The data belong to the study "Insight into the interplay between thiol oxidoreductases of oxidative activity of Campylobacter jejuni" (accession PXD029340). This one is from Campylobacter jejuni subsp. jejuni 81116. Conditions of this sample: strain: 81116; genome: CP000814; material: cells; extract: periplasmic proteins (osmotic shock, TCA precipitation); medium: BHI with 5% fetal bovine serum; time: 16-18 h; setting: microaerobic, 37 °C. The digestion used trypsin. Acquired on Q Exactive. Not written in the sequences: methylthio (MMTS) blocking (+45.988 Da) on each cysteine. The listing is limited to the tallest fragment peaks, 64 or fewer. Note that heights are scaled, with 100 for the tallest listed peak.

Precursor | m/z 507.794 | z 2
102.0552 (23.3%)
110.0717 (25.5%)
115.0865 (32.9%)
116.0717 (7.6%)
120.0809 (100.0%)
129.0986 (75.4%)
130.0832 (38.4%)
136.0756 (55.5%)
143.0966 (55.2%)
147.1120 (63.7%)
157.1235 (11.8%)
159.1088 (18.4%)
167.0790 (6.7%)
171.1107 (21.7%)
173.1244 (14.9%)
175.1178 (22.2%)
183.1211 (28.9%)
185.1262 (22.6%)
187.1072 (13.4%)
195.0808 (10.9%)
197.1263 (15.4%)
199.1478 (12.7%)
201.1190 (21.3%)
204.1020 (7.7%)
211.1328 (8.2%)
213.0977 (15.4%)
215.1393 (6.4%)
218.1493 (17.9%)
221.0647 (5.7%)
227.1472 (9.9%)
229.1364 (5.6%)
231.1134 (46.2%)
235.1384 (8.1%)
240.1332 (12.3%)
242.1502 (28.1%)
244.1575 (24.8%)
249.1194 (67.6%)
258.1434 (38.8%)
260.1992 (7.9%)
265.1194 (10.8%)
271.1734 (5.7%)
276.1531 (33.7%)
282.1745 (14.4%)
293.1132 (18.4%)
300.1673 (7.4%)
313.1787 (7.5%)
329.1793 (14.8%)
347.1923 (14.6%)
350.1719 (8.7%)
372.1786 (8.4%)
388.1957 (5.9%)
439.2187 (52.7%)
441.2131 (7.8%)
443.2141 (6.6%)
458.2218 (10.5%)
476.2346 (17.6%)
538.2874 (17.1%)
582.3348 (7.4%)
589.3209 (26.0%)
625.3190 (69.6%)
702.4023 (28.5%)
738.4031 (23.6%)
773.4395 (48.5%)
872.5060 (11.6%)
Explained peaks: {"147.11": "y1", "773.44": "y7", "115.09": "a2", "702.40": "y6", "242.15": "b3", "589.32": "y5", "102.06": "imm. E", "218.15": "y2", "476.23": "y4", "329.18": "y3-H2O", "347.19": "y3", "872.51": "y8", "458.22": "y4-H2O", "372.18": "int LEE", "443.21": "int LEEA"}
Putative peptide: AAVALLEEAK [very strong, 99%]
Modified residues: none
Molecular formula: C45H79N11O15
Cleavages seen: 8 of 9
Precursor neutral mass: 1013.573 Da
Order not shown by the fragments: none